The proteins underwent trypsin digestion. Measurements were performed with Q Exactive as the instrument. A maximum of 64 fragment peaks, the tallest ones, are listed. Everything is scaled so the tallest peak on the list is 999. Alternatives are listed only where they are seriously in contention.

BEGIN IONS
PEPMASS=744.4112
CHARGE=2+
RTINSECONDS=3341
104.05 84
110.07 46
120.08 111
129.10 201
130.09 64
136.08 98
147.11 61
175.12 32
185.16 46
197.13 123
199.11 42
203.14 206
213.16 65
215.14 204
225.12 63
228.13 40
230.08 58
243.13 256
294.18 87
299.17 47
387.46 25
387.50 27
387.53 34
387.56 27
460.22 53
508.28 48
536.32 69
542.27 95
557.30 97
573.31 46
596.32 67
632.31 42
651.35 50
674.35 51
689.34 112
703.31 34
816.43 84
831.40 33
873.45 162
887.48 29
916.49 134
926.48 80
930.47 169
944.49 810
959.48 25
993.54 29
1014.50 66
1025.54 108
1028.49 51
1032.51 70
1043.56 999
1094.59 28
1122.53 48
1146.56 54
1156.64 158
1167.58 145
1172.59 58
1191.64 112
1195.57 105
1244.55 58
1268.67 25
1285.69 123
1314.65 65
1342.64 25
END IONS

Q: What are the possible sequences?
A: IKEAMTAAGAVIEIA
Confidence in the match: 98%

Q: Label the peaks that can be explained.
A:
- immonium M, 104.05
- int(VI-CO), 185.16
- y2, 203.14
- int(VI), 213.16
- int(IE-CO), 215.14
- int(IE-H2O), 225.12
- int(GAV), 228.13
- int(IE), 243.13
- int(AGAV), 299.17
- int(KEAM), 460.22
- b5, 573.31
- b6, 674.35
- b8, 816.43
- b9, 873.45
- a10, 916.49
- b10-H2O, 926.48
- b10, 944.49
- b11-H2O, 1025.54
- b11, 1043.56
- b12, 1156.64
- b13, 1285.69
Looks chimeric with: VPTPTGSVVDLTFR/2 at m/z 744.91, with y1 175.12, b2 197.13, y4 536.32, y5 651.35, y9 993.54, y10 1094.59, y11 1191.64